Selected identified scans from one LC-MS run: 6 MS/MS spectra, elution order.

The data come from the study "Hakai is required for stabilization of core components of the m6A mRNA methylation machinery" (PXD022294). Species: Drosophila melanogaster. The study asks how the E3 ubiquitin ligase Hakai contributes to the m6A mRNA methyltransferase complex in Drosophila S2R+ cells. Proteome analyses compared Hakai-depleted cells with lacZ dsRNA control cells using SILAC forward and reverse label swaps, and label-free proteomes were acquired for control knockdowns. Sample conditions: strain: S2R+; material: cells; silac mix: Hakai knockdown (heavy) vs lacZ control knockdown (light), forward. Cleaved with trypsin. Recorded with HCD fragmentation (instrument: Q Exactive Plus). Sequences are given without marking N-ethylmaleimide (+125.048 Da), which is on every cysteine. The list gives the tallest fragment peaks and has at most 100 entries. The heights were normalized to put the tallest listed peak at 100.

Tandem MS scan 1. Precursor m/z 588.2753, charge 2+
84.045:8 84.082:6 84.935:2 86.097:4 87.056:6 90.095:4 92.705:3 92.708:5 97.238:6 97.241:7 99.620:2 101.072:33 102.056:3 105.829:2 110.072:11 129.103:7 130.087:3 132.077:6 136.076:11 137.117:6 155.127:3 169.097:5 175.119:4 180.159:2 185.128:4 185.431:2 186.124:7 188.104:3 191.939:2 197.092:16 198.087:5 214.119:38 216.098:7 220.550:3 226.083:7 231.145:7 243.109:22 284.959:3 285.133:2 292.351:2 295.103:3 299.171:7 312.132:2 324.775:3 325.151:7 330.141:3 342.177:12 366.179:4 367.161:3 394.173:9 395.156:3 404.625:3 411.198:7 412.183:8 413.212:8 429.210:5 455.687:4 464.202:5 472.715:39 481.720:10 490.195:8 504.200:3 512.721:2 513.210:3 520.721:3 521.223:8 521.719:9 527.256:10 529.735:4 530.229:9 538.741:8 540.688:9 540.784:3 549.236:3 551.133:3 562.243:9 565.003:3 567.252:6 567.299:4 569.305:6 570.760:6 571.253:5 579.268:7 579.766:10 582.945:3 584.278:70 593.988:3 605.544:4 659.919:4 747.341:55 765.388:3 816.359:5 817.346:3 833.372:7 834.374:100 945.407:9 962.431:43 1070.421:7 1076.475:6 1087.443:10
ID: VNQSYGNNNR[Label:13C(6)15N(4)] (prob. 0.99)
Fragment matches: y1+ (185.128), y2+ (299.171), y3+ (413.212), y4+ (527.256), y5+ (584.278), y6+ (747.341), y7+ (834.374), y8+ (962.431), y8++ (481.720), y9+ (1076.475), y9++ (538.741), b2+ (214.119), b3+ (342.177), b4+ (429.210), y5-NH3+ (567.252), y7-H2O+ (816.359), y7-NH3+ (817.346), y8-NH3+ (945.407), y8-H2O++ (472.715), y9-H2O++ (529.735), y9-NH3++ (530.229), b2-NH3+ (197.092), b3-NH3+ (325.151), b4-H2O+ (411.198), b4-NH3+ (412.183), a2+ (186.124), precursor-H2O++ (579.268), precursor-NH3++ (579.766), internal QS-CO (188.104), internal QS-H2O (198.087), internal QS (216.098), internal NQ (243.109), internal NQS-H2O (312.132), internal NQS (330.141), immonium Q-NH3 (84.045), immonium N (87.056), immonium Q (101.072), immonium Y (136.076)

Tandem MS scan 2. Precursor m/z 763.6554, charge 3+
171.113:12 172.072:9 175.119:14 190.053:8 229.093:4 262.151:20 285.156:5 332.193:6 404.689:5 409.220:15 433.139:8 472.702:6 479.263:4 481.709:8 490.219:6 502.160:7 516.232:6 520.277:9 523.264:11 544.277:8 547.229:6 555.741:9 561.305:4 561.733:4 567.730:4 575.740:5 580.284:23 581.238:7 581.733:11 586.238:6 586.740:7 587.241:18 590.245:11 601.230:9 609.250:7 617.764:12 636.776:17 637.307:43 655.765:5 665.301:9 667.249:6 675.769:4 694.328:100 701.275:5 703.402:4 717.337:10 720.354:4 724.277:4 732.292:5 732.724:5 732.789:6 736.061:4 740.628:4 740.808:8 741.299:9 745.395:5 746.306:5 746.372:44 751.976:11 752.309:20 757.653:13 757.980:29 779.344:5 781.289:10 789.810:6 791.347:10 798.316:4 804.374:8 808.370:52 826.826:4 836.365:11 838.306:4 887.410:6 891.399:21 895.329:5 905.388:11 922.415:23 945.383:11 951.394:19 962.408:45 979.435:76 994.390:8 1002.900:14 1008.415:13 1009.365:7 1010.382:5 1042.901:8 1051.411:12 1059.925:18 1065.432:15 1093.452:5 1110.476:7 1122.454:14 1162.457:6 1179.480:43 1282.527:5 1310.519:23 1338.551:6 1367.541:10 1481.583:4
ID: GLNGGEHGGGN[Deamidated]GGGGMGNNGGGNFSR (prob. 0.99)
Fragment matches: y1+ (175.119), y2+ (262.151), y3+ (409.220), y4+ (523.264), y5+ (580.284), y6+ (637.307), y7+ (694.328), y8+ (808.370), y8++ (404.689), y9+ (922.415), y10+ (979.435), y10++ (490.219), y11+ (1110.476), y11++ (555.741), y15+ (1338.551), y23++ (1002.900), y24++ (1059.925), b2+ (171.113), b3+ (285.156), b7+ (665.301), b9+ (779.344), b10+ (836.365), b11+ (951.394), b12+ (1008.415), b13+ (1065.432), b14+ (1122.454), b14++ (561.733), b15+ (1179.480), b15++ (590.245), b16+ (1310.519), b16++ (655.765), b17+ (1367.541), b18+ (1481.583), b18++ (741.299), b19++ (798.316), b20++ (826.826), y8-NH3+ (791.347), y9-NH3+ (905.388), y10-NH3+ (962.408), y10-NH3++ (481.709), y11-NH3+ (1093.452), y11-NH3++ (547.229), y12-NH3++ (575.740), y23-NH3++ (994.390), y24-NH3++ (1051.411), b15-NH3+ (1162.457), b15-H2O++ (581.238), b15-NH3++ (581.733), b18-H2O++ (732.292), b18-NH3++ (732.789), b19-NH3++ (789.810), a16+ (1282.527), precursor-H2O+++ (757.653), precursor-NH3+++ (757.980), internal NG (172.072), internal NN (229.093)

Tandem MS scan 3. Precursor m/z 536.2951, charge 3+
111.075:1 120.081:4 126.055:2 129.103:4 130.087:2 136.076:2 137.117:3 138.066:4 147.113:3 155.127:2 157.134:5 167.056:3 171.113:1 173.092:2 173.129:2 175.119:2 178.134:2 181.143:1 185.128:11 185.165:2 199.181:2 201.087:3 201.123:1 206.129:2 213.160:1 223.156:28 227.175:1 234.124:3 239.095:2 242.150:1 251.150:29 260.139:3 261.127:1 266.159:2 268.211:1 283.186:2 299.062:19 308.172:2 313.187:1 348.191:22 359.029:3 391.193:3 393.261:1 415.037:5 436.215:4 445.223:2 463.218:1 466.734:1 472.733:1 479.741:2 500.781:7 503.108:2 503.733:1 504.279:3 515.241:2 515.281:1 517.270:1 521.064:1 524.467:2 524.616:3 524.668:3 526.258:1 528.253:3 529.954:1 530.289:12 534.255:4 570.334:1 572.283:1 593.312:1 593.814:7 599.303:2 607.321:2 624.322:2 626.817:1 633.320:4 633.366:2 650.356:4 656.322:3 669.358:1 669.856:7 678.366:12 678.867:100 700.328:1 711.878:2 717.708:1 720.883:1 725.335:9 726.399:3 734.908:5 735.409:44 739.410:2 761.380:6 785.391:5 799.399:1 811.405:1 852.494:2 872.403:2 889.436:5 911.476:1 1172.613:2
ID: HLGLGEHAEQALR[Label:13C(6)15N(4)]R[Label:13C(6)15N(4)] (prob. 0.99)
Fragment matches: y1+ (185.128), y8++ (500.781), y10++ (593.814), y11++ (650.356), y12++ (678.867), y13++ (735.409), b2+ (251.150), b3+ (308.172), b6+ (607.321), b9++ (472.733), b11++ (572.283), b13++ (711.878), y12-H2O++ (669.856), y13-H2O++ (726.399), b10-NH3++ (528.253), a2+ (223.156), precursor-H2O+++ (530.289), internal LG (171.113), internal AE-CO (173.092), internal AE (201.087), internal QAL (313.187)

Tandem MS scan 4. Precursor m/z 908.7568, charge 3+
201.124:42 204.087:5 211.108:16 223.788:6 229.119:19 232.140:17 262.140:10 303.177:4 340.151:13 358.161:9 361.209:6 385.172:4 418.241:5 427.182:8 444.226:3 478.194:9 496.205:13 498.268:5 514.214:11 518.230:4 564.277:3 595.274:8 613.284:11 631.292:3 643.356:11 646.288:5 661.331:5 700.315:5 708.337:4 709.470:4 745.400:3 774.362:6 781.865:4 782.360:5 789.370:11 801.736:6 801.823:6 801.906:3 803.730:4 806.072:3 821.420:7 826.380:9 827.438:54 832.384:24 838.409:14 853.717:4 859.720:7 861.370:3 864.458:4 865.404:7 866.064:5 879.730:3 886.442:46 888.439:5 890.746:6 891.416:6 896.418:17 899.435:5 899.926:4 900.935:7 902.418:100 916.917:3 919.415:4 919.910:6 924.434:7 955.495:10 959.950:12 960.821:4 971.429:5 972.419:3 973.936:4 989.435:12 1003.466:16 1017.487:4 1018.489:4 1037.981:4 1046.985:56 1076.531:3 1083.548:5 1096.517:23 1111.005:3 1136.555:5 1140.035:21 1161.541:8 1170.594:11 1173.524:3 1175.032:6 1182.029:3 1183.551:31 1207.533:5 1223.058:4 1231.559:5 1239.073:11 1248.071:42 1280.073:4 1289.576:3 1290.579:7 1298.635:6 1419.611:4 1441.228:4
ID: EVESSVSSAGDKKEEGSMPQYHVDK with an M+1 precursor (prob. 0.99)
Fragment matches: y2+ (262.140), y3+ (361.209), y4+ (498.268), y5+ (661.331), y7+ (886.442), y8+ (1017.487), y10+ (1161.541), y11+ (1290.579), y12+ (1419.611), y13++ (774.362), y14++ (838.409), y16++ (924.434), y17++ (959.950), y18++ (1003.466), y19++ (1046.985), y20++ (1096.517), y21++ (1140.035), y22++ (1183.551), y22+++ (789.370), y23++ (1248.071), y23+++ (832.384), y24+++ (865.404), b2+ (229.119), b3+ (358.161), b6+ (631.292), b15++ (781.865), b18++ (919.415), b22++ (1182.029), b23++ (1231.559), y19-H2O++ (1037.981), y22-NH3++ (1175.032), y23-H2O++ (1239.073), b2-H2O+ (211.108), b3-H2O+ (340.151), b4-H2O+ (427.182), b5-H2O+ (514.214), b6-H2O+ (613.284), b7-H2O+ (700.315), b14-H2O++ (708.337), b22-NH3++ (1173.524), b23-NH3++ (1223.058), b24-H2O++ (1280.073), a2+ (201.124), precursor-H2O+++ (902.418), b15++ isotope (782.360), b18++ isotope (919.910), y8+ isotope (1018.489)

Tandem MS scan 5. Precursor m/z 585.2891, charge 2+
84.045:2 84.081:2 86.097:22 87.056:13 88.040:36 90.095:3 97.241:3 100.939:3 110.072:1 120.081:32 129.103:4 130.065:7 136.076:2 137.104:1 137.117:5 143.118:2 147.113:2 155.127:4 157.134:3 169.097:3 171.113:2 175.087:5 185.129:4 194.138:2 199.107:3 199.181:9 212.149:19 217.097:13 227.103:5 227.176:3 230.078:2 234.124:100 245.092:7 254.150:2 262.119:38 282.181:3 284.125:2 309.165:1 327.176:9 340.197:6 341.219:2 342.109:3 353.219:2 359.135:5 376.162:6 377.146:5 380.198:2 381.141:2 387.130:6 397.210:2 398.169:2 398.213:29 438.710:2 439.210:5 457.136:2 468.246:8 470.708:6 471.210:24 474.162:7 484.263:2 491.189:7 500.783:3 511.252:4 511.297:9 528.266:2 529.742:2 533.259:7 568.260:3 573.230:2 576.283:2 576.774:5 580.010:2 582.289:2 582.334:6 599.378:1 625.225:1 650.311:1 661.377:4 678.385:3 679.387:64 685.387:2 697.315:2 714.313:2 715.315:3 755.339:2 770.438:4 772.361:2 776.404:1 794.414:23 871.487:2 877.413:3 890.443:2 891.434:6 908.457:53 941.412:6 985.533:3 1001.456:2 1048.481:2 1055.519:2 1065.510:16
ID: NFNDPAIADGK[Label:13C(6)15N(2)] (prob. 0.99)
Fragment matches: y1+ (155.127), y2+ (212.149), y3+ (327.176), y4+ (398.213), y5+ (511.297), y6+ (582.334), y7+ (679.387), y7++ (340.197), y8+ (794.414), y9+ (908.457), y10+ (1055.519), y10++ (528.266), b2+ (262.119), b3+ (376.162), b4+ (491.189), b7+ (772.361), y1-H2O+ (137.117), y2-H2O+ (194.138), y3-H2O+ (309.165), y4-H2O+ (380.198), y7-H2O+ (661.377), y8-H2O+ (776.404), y9-H2O+ (890.443), y9-NH3+ (891.434), b2-NH3+ (245.092), b3-NH3+ (359.135), b4-NH3+ (474.162), b7-NH3+ (755.339), a1+ (87.056), a2+ (234.124), precursor-H2O++ (576.283), precursor-NH3++ (576.774), internal AI-CO (157.134), internal PA (169.097), internal AI (185.129), internal ND (230.078), internal PAI (282.181), internal DPA (284.125), internal PAIA (353.219), internal FND (377.146), internal DPAI (397.210), internal NDPA (398.169), internal PAIAD (468.246), immonium L/I (86.097), immonium D (88.040), immonium F (120.081)

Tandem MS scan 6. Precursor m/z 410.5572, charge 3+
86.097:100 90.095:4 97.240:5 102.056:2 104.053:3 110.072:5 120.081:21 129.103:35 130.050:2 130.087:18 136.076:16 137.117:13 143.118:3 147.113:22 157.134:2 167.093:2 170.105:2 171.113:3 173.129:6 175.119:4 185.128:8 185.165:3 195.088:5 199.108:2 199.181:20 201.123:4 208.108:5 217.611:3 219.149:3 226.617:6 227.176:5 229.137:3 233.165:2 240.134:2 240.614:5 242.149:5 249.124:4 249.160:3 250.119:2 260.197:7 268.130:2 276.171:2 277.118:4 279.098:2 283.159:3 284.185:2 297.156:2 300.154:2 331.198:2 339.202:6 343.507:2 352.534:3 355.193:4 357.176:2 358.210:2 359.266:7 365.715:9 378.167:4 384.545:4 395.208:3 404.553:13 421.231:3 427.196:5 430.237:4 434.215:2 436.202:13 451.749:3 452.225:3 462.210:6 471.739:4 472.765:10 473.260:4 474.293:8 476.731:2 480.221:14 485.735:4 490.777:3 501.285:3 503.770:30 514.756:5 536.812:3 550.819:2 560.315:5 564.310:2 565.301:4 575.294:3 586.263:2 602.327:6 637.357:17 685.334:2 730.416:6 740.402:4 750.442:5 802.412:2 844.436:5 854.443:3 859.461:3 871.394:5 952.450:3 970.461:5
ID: [Acetyl]-DKGHIYDVLK (prob. 0.90)
Fragment matches: y1+ (147.113), y2+ (260.197), y3+ (359.266), y4+ (474.293), y5+ (637.357), y6+ (750.442), y8++ (472.765), y9++ (536.812), y9+++ (358.210), b4+ (480.221), b4++ (240.614), b5++ (297.156), b7+ (871.394), b7++ (436.202), b8+ (970.461), b8++ (485.735), y1-H2O+ (129.103), y1-NH3+ (130.087), y4-NH3++ (229.137), b2-H2O+ (268.130), b4-H2O+ (462.210), b5-H2O+ (575.294), b7-H2O++ (427.196), b8-H2O+ (952.450), b8-H2O++ (476.731), a1+ (130.050), a4+ (452.225), precursor-H2O+++ (404.553), internal GH-CO (167.093), internal GH (195.088), internal YD (279.098), internal YDV (378.167), immonium L/I (86.097), immonium H (110.072), immonium Y (136.076)